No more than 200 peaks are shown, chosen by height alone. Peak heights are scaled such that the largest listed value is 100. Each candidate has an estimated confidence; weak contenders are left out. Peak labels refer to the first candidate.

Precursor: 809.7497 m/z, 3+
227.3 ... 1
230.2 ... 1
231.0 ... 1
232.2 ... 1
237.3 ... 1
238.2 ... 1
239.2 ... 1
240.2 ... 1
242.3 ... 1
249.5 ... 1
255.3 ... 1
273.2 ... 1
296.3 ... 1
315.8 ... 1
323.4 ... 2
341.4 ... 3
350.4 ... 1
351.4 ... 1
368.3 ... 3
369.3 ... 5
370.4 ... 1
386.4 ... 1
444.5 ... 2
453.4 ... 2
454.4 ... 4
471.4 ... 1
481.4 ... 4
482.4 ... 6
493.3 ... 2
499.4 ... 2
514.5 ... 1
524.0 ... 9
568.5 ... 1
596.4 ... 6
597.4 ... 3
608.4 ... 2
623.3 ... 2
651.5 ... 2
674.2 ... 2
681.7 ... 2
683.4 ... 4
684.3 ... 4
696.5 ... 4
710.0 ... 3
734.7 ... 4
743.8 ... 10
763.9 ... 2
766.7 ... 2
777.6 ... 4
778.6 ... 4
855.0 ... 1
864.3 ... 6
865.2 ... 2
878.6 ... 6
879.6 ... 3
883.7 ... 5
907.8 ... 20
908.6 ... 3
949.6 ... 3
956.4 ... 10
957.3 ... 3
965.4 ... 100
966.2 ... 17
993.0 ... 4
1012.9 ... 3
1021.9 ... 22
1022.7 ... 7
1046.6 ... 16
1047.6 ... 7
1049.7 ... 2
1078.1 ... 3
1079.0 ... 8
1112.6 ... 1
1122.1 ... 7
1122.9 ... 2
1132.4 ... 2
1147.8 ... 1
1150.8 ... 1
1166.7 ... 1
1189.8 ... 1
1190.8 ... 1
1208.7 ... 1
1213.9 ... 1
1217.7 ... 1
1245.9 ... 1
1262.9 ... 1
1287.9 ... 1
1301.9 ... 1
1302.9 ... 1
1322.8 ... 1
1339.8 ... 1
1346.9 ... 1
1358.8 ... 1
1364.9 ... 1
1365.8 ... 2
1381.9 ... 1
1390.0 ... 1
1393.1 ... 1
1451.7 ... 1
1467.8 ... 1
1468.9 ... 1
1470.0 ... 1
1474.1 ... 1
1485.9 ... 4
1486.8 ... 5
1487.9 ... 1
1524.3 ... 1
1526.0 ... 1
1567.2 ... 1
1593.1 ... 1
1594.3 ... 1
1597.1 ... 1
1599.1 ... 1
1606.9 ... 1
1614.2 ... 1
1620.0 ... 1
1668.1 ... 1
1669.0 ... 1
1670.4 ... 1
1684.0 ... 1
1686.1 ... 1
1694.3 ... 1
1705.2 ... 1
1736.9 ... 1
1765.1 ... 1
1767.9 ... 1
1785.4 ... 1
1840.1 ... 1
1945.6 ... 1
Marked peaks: 493.3 is y5; 878.6 is y9; 949.6 is y10 +A; 1046.6 is y11 +P; 524.0 is y11^2+; 1485.9 is y16; 743.8 is y16^2+; 864.3 is y18^2+ +LK; 907.8 is y19^2+ +S; 965.4 is y20^2+ +N[Deamidated]; 1021.9 is y21^2+ +I; 681.7 is y21^3+; 1078.1 is y22^2+ +L; 1122.1 is y23^2+ +S; 499.4 is b5; 956.4 is y20-18^2+; 369.3 is b4-17; 481.4 is b5-18; 482.4 is b5-17; 596.4 is b6-18; 683.4 is b7-18; 684.3 is b7-17; 766.7 is b16-18^2+; 370.4 is b4-17 iso1; 879.6 is y9 iso1; 1047.6 is y11 iso1
Peptide call: QGSLIN[Deamidated]SLKPSGPTPASGQLSSGDK
Confidence in the match: 90%
Modified residues: deamidation on N6; Formula: C102H171N29O39; Calculated monoisotopic mass: 2426.2289 Da; Mass error: -0.7 ppm; Cleavages seen: 11 of 24; Protein match: Nuclear pore complex protein Nup214 (NUP214, P35658); Location: 1165-1189; Organism: Homo sapiens; Neutral mass: 2426.227 Da

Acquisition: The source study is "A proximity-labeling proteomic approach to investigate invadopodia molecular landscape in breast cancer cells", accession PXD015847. Material from Homo sapiens was analysed. Sample conditions: strain: MDA-MB-231; material: cells; extract: avidin pulldown of biotinylated proteins. Digested with trypsin. Instrument = LTQ Orbitrap Velos. Low-resolution MS/MS; allow 0.5 m/z on fragment masses.